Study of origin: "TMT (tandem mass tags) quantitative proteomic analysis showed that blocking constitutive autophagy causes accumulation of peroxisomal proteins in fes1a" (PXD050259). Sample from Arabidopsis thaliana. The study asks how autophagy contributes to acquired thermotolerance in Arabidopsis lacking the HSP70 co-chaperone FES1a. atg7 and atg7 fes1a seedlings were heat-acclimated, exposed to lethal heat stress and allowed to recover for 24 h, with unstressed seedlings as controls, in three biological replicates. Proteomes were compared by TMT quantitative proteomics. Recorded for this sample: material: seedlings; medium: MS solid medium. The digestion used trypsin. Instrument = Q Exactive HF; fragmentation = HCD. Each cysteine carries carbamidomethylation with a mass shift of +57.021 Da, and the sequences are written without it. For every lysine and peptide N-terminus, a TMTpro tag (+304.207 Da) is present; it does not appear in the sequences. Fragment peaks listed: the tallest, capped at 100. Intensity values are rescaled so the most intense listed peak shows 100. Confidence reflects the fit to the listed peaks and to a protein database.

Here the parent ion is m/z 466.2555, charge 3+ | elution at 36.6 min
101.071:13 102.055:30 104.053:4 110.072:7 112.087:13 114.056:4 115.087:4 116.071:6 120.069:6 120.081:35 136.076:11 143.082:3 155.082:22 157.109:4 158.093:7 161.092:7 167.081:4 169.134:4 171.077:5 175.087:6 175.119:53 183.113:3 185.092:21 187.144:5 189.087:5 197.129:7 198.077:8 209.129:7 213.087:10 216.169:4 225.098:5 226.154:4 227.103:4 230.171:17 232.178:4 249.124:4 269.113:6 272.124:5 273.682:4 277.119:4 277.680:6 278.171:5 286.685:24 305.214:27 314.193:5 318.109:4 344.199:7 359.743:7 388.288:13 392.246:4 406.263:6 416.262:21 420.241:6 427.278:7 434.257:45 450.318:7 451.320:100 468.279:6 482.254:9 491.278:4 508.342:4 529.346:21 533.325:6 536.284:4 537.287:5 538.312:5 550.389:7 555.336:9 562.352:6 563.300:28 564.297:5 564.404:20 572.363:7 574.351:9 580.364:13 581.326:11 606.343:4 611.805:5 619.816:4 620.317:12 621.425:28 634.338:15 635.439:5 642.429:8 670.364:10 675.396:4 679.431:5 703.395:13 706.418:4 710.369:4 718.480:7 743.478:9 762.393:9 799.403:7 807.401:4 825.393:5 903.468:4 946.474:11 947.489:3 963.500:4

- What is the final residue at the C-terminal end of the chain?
  Residue: arginine (R).

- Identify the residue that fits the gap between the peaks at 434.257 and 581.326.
  The distance between the peaks is 147.069, which fits the residue mass of phenylalanine (F), 147.068.

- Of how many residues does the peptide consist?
  8 amino acid residues.

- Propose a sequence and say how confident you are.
  EFEDQIRR [confident, 98%]

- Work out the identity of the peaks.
  175.119 -> y1; 434.257 -> b1; 120.081 -> F immonium; 102.055 -> E immonium; 305.214 -> tag ion; 286.685 -> y4²⁺; 101.071 -> Q immonium; 112.087 -> R-NH3 immonium; 946.474 -> y7-NH3; 581.326 -> b2; 670.364 -> y5-NH3; 555.336 -> y4-NH3; 482.254 -> y7²⁺; 572.363 -> y4; 344.199 -> y5²⁺; 427.278 -> y3-NH3; 158.093 -> y1-NH3; 799.403 -> y6-NH3; 406.263 -> a1; 314.193 -> y2-NH3; 825.393 -> b4; 278.171 -> y4-NH3²⁺; 710.369 -> b3; 963.500 -> y7; 157.109 -> y1-H2O

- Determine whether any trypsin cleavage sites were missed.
  It contains 1, located after R7.

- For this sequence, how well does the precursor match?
  Using the theoretical m/z of 466.2550, one obtains an error of +1.1 ppm.

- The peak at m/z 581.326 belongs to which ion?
  The peak at m/z 581.326 is b2: the first 2 residues (EF), charge 1+.